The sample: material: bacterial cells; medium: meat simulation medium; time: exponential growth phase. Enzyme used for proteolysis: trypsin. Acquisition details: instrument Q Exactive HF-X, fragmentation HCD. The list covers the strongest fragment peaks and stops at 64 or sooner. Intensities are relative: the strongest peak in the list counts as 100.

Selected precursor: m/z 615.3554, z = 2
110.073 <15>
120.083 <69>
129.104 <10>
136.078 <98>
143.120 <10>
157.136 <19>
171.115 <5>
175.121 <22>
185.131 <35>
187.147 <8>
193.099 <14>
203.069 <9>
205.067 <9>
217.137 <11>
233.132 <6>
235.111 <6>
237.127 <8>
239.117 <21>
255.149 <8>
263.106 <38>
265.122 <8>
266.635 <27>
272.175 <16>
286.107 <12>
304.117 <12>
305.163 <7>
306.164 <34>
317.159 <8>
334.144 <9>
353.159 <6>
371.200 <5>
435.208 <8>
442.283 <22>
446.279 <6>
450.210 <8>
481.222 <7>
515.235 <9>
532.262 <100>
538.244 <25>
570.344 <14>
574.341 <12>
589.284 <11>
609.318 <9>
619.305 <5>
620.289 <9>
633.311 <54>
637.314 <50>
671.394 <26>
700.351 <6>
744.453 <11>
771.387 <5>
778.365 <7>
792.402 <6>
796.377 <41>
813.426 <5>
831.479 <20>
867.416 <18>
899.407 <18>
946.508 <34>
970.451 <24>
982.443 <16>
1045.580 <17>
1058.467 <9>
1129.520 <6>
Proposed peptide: LAVDSGIQTGLR
P(correct): 90%
Mods: none; Theoretical neutral mass: 1228.6776 Da; Precursor error: +15.2 ppm; Intensity explained: 15%; Backbone bonds with an ion: 7 of 11; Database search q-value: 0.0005; Organism: Carnobacterium maltaromaticum; Observed mass: 1228.696 Da
Labelled peaks: {"a2": 157.136, "y1": 175.121, "b2": 185.131, "y4": 446.279, "y5": 574.341, "y7": 744.453, "y8": 831.479, "y9": 946.508, "y10": 1045.580}
Likely interfering peptide: TFHTGGVAGDDITQGLPR (3+), giving y2 272.175, y4 442.283, y5 570.344, y6 671.394, b7 700.351, b8 771.387, b11 1058.467